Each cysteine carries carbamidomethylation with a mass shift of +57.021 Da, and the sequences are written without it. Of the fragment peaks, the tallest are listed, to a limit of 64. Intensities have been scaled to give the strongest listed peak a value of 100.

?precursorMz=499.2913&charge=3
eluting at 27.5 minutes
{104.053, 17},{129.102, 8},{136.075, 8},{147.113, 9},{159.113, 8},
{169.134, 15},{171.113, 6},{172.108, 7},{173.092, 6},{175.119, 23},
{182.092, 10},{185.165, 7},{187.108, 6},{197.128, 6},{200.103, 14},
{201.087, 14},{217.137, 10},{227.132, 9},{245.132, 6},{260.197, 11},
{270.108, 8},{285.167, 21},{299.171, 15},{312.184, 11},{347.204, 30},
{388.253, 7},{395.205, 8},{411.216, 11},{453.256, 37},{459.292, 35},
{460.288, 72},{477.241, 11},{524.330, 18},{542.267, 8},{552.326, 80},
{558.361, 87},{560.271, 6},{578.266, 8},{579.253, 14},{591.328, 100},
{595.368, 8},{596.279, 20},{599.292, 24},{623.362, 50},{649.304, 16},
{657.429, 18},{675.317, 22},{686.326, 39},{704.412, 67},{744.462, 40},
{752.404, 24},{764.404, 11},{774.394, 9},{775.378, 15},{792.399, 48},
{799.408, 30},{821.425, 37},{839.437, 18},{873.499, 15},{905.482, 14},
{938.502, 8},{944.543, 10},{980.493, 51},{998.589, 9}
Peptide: RQPAVAESVVAQIK
Match confidence: high, 99%
PTMs: none
Molecular formula: C65H114N20O20
Precursor error: +0.2 ppm
Matched intensity: 42%
Cleavages seen: 11 of 13
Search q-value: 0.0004
Observed mass: 1494.852 Da
Ions assigned: 147.113 [y1+] | 260.197 [y2+] | 388.253 [y3+] | 459.292 [y4+] | 558.361 [y5+] | 657.429 [y6+] | 744.462 [y7+] | 873.499 [y8+] | 944.543 [y9+] | 285.167 [b2+] | 453.256 [b4+] | 227.132 [b4++] | 552.326 [b5+] | 623.362 [b6+] | 312.184 [b6++] | 752.404 [b7+] | 839.437 [b8+] | 938.502 [b9+] | 129.102 [y1-H2O+] | 821.425 [b8-H2O+] | 411.216 [b8-H2O++] | 524.330 [a5+] | 595.368 [a6+] | 299.171 [int VAQ]

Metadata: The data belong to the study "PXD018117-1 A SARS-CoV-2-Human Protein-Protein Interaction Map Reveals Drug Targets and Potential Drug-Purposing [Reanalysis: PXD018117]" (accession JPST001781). The peptides result from digestion with trypsin. The mass spectrometer used for acquisition was Q Exactive Plus.